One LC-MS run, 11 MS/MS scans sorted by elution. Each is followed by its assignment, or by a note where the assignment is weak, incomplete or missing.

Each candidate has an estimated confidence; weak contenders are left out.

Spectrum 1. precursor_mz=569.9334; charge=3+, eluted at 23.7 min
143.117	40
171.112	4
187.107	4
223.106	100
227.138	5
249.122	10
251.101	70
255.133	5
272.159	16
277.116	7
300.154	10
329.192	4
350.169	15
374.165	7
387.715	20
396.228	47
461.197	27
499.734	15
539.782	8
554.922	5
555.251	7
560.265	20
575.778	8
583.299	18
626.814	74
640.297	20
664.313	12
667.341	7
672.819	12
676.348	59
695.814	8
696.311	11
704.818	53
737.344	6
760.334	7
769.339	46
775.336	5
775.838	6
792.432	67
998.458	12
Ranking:
- [Carbamidomethyl]-LEEEGQSLKDEM[Oxidation]AR (0.35)
- something else (0.65)
Observed mass: 1706.778 Da
Fragment annotation: y12 2+ 704.818, y13 2+ 769.339, a1 143.117, y11 2+ 640.297, a2 272.159, y12-CH4SO 2+ 672.819, y12-NH3 2+ 696.311, b2 300.154, y12-H2O 2+ 695.814, y10 2+ 575.778, y13-H2O 2+ 760.334, y13-CH4SO 2+ 737.344, y3-CH4SO 329.192, b1 171.112

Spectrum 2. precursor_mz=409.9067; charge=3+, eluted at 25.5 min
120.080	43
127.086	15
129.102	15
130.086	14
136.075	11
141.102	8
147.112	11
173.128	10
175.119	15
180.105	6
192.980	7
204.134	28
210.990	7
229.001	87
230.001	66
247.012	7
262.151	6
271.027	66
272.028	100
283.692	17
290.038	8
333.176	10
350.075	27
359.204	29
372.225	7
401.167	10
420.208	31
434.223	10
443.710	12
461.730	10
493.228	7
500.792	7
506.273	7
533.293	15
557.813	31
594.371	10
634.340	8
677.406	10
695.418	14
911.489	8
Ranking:
- LNRPLTLSE[Carbamidomethyl]K (0.75)
- something else (0.25)
Observed mass: 1226.698 Da
Fragment annotation: y3 420.208, y9 2+ 557.813, y1-H2O 129.102, y4 533.293, b6 695.418, y1-NH3 130.086, y1 147.112, b5 594.371, y2 333.176, b6-H2O 677.406, y5 634.340, y8 2+ 500.792

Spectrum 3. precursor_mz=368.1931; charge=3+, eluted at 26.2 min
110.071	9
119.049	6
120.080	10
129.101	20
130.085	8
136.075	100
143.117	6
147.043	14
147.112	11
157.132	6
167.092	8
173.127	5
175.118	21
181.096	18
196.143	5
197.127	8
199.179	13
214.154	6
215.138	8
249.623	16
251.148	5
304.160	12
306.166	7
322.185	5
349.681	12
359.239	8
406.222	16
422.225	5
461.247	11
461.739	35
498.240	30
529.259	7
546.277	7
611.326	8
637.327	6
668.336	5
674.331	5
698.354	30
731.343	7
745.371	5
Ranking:
- YQLSIH[Carbamidomethyl]ER (0.75)
- something else (0.25)
Observed mass: 1101.557 Da
Fragment annotation: imm(Y) 136.075, y7-NH3 2+ 461.739, y3 498.240, y5 698.354, y1 175.118, y3 2+ 249.623, y6 2+ 406.222, y5 2+ 349.681, y2 304.160, y7-H2O 2+ 461.247, imm(H) 110.071, y4 611.326, y4 2+ 306.166

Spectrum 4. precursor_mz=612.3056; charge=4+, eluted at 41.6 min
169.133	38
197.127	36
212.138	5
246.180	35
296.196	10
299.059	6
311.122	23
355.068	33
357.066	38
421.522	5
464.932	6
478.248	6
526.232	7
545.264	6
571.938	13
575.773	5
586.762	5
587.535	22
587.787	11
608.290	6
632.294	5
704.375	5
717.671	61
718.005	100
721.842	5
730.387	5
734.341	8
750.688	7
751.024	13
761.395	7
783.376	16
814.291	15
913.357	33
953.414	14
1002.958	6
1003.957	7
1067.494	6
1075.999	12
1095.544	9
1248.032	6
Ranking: unassigned
Observed mass: 2445.193 Da

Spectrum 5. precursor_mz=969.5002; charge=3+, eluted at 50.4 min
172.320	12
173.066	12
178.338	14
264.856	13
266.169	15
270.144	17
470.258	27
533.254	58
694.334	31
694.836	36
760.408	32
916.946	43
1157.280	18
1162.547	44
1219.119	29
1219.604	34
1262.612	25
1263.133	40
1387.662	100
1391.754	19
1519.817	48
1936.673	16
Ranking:
- TPALSPQRPLTTQQPQSGTLK[Formyl]DPDSSK (0.35)
- something else (0.65)
Observed mass: 2905.479 Da
Fragment annotation: y13 1387.662, y5 533.254, b14 1519.817, y11 1162.547, y13 2+ isotope 694.836, b14 2+ 760.408, y13 2+ 694.334, y22 2+ 1219.119, b5 470.258, b13 1391.754, b3 270.144

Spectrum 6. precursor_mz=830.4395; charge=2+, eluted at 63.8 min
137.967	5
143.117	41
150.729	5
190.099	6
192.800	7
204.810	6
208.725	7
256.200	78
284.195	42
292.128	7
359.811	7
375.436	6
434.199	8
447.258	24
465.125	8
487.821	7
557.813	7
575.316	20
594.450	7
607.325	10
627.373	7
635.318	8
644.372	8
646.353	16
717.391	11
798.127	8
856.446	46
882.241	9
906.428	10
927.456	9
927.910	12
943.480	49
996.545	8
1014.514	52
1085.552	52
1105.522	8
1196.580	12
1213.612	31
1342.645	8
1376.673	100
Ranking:
- [Carbamidomethyl]-IIYQAASPDEGALVR (0.65)
- something else (0.35)
Observed mass: 1658.864 Da
Fragment annotation: y13 1376.673, a2 256.200, y10 1014.514, y11 1085.552, y9 943.480, y8 856.446, b2 284.195, a1 143.117, y12 1213.612, b3 447.258, b4 575.316, b5 646.353, y12-NH3 1196.580, b6 717.391, y6 644.372, internal-YQAA 434.199, internal-YQ 292.128

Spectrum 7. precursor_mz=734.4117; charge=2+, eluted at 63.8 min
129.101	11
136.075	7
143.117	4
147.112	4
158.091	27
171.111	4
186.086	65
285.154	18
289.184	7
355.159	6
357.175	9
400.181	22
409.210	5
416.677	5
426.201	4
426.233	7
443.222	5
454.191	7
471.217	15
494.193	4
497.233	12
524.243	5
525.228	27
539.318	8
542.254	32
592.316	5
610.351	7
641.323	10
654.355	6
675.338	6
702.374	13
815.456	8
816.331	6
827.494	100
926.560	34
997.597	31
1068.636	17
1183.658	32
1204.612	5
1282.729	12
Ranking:
- [Carbamidomethyl]-GAVDAAVPTNIIAAK (0.55)
- something else (0.45)
Observed mass: 1466.809 Da
Fragment annotation: y8 827.494, b2 186.086, y9 926.560, b6 542.254, y12 1183.658, y10 997.597, a2 158.091, b4 400.181, b3 285.154, y11 1068.636, b5 471.217, y13 1282.729, y1-H2O 129.101, b7 641.323, internal-AVDA 357.175, internal-PTNII 539.318, internal-PTNI 426.233, y3 289.184, internal-PTNIIA 610.351, b6-H2O 524.243, a5 443.222, internal-AV-CO 143.117, y1 147.112, internal-AV 171.111

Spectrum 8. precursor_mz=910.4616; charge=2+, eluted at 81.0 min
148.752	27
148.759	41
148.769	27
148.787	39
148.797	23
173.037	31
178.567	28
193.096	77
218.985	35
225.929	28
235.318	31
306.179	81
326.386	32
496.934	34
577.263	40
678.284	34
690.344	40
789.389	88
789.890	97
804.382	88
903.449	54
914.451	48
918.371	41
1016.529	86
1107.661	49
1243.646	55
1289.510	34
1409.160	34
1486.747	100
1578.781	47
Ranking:
- [Carbamidomethyl]-YINENLIVNTDELGR (0.40)
- something else (0.60)
Observed mass: 1818.909 Da
Fragment annotation: y13 1486.747, b6 804.382, b8 1016.529, a2 306.179, a1 193.096, y11 1243.646, y8 903.449, b4 577.263, y6 690.344

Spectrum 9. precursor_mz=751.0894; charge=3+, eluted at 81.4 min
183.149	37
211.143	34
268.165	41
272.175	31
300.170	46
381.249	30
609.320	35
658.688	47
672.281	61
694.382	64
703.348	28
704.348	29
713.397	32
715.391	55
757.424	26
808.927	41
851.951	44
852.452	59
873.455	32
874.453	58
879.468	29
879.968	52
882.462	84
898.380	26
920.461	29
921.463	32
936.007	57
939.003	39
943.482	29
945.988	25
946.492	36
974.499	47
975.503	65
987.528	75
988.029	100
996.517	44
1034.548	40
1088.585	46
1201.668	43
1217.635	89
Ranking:
- IGPILDNSTLQSEVK[Carbamidomethyl]PILEK (0.10)
- IGPILDNSTLQSE[Carbamidomethyl]VKPILEK (0.10)
- IGPILD[Carbamidomethyl]NSTLQSEVKPILEK (0.10)
- IGPILDNSTLQSEVKPILE[Carbamidomethyl]K (0.05)
- something else (0.65)
The peaks do not settle the modification site.
Observed mass: 2250.246 Da
Fragment annotation, assuming the first: y16 2+ 936.007, y15 2+ isotope 879.968, b3 268.165, y19 3+ 713.397, b4 381.249, y15 2+ 879.468

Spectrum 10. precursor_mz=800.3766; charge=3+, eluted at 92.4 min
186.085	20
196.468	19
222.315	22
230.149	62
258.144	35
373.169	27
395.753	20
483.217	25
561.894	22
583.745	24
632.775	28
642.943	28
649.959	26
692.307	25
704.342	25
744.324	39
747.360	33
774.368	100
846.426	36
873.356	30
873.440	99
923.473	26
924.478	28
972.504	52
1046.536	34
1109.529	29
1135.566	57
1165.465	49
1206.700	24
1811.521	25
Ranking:
- [Carbamidomethyl]-SLDWNAEYEVYVVAENQQGK (0.35)
- something else (0.65)
Observed mass: 2398.108 Da
Fragment annotation: y7 774.368, y8 873.440, a2 230.149, y10 1135.566, y9 972.504, b9 1165.465, b6 744.324, b2 258.144, b7 873.356, b3 373.169, internal-NA 186.085

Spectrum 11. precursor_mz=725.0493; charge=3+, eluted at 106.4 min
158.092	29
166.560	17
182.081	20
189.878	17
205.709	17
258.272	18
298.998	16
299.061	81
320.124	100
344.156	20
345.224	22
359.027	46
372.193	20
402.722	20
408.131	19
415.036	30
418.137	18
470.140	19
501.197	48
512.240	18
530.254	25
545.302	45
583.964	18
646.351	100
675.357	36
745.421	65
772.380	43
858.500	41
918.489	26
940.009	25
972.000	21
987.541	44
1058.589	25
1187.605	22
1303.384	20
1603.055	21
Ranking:
- [Carbamidomethyl]-GAASSVLELTEAELVTAEAVR (0.55)
- something else (0.45)
Observed mass: 2172.126 Da
Fragment annotation: y6 646.351, y7 745.421, y5 545.302, y9 987.541, b8 772.380, y8 858.500, a2 158.092, y10 1058.589, b6 530.254, y11 1187.605, y3 345.224, b4 344.156, b6-H2O 512.240

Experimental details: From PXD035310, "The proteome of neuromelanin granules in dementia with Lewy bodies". Material from Homo sapiens was analysed. Exploratory study of the proteome of neuromelanin granules and the surrounding substantia nigra tissue, isolated by laser microdissection from post-mortem brains of dementia with Lewy bodies cases and healthy controls. Global label-free data-dependent proteomics was validated by targeted parallel reaction monitoring. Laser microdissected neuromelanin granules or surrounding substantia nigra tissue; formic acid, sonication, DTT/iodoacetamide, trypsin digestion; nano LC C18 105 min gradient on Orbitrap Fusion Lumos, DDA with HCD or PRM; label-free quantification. For digestion, trypsin was used. The fragmentation method was HCD, and the measurements were made on Orbitrap Fusion Lumos.